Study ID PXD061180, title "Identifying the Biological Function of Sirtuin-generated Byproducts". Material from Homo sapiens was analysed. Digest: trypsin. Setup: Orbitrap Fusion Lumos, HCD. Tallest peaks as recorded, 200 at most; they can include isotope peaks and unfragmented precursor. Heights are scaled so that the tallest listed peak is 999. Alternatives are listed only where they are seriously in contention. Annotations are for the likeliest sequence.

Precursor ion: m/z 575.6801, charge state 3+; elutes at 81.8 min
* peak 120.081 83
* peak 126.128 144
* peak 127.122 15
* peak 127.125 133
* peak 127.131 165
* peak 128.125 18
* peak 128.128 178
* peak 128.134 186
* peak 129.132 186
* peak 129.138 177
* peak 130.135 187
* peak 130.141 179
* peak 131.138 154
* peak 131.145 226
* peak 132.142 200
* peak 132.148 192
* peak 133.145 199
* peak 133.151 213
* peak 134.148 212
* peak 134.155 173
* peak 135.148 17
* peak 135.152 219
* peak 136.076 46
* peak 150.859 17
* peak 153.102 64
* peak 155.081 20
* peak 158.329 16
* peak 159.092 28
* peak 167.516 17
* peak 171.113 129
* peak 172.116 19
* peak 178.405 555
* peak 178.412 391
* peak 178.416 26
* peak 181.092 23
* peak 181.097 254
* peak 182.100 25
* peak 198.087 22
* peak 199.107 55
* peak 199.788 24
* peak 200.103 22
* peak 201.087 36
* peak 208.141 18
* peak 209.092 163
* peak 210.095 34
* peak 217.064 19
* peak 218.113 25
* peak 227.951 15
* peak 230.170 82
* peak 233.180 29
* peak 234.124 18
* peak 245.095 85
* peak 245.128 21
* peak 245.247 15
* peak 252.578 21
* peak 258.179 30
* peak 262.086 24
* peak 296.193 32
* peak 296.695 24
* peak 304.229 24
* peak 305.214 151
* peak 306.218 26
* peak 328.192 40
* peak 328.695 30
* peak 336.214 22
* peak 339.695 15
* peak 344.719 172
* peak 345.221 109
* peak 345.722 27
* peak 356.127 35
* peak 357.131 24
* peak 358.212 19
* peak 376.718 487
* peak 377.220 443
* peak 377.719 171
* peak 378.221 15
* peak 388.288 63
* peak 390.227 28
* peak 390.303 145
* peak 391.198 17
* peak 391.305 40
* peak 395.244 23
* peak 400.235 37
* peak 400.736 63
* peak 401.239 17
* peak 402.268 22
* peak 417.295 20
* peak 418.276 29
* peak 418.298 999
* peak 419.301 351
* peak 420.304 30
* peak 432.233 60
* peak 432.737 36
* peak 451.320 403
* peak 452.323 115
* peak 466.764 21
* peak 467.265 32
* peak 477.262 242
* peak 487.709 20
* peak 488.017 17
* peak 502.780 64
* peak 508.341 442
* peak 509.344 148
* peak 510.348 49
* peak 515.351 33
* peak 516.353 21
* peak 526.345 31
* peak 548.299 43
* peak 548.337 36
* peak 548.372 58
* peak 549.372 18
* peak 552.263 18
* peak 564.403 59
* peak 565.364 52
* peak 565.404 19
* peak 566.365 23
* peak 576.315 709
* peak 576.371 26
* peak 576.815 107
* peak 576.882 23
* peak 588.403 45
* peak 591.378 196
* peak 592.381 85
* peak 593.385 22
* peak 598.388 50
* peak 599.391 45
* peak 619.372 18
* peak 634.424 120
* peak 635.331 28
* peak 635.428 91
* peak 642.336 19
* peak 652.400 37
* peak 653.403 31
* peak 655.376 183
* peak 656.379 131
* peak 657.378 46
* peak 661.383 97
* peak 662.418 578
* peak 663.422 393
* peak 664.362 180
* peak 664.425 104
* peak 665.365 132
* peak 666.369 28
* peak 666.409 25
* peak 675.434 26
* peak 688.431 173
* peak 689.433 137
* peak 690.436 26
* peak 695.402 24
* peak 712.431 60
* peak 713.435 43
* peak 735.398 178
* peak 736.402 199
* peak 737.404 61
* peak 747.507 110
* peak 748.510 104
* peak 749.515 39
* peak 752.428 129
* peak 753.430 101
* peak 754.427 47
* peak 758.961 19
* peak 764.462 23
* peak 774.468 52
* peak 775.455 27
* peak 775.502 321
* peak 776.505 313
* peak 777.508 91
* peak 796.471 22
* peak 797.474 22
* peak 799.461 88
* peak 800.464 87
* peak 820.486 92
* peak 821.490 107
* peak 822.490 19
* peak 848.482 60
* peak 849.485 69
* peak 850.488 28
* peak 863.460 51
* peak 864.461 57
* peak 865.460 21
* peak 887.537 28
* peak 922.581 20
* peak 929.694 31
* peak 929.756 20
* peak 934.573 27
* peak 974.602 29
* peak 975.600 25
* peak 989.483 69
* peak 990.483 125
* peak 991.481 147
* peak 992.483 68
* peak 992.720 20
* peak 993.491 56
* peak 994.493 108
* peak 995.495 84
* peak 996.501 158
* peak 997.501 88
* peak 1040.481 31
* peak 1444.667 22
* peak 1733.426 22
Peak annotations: 451.320 (y1); 508.341 (y2); 655.376 (y3); 328.192 (y3(2+)); 752.428 (y4); 376.718 (y4(2+)); 418.298 (b1); 515.351 (b2); 662.418 (b3); 775.502 (b4); 591.378 (y3-CH4SO); 296.193 (y3-CH4SO(2+)); 688.431 (y4-CH4SO); 735.398 (y4-NH3); 344.719 (y4-CH4SO(2+)); 466.764 (y6-H2O(2+)); 390.303 (a1); 634.424 (a3); 747.507 (a4); 358.212 (internal PFL); 120.081 (F immonium); 305.214 (intact tag); 126.128 (reporter ion); 127.122 (reporter ion); 127.125 (reporter ion); 127.131 (reporter ion); 128.125 (reporter ion); 128.128 (reporter ion); 128.134 (reporter ion); 129.132 (reporter ion); 129.138 (reporter ion); 130.135 (reporter ion); 130.141 (reporter ion); 131.138 (reporter ion); 131.145 (reporter ion); 132.142 (reporter ion); 132.148 (reporter ion); 133.145 (reporter ion); 133.151 (reporter ion); 134.148 (reporter ion); 134.155 (reporter ion); 135.148 (reporter ion); 135.152 (reporter ion); 296.695 (y3-CH4SO(2+) isotope); 306.218 (intact tag isotope); 328.695 (y3(2+) isotope); 345.221 (y4-CH4SO(2+) isotope); 345.722 (y4-CH4SO(2+) 2nd isotope); 377.220 (y4(2+) isotope); 377.719 (y4(2+) 2nd isotope); 378.221 (y4(2+) 3rd isotope); 391.305 (a1 isotope); 419.301 (b1 isotope); 420.304 (b1 2nd isotope); 452.323 (y1 isotope); 509.344 (y2 isotope); 510.348 (y2 2nd isotope); 516.353 (b2 isotope); 592.381 (y3-CH4SO isotope); 593.385 (y3-CH4SO 2nd isotope); 635.428 (a3 isotope); 656.379 (y3 isotope); 657.378 (y3 2nd isotope); 663.422 (b3 isotope); 664.425 (b3 2nd isotope); 689.433 (y4-CH4SO isotope); 690.436 (y4-CH4SO 2nd isotope); 748.510 (a4 isotope); 749.515 (a4 2nd isotope); 753.430 (y4 isotope); 754.427 (y4 2nd isotope); 776.505 (b4 isotope); 777.508 (b4 2nd isotope)
Best hit: (tmtpro)-LPFLPTPM(ox)GK(tmtpro)
Conf.: high
Alternatives: none in contention
Mods: a TMTpro tag on the N-terminus, oxidation on M8 and a TMTpro tag on K10 | Chemical formula: C69[13C]14H135N13[15N]4O19S | Precursor error: -0.4 ppm | Intensity explained: 60% | Cleavages seen: 8 of 9 | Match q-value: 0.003 | Protein: 2-hydroxyacyl-CoA lyase 1 (HACL1, Q9UJ83) | Neutral mass: 1724.018 Da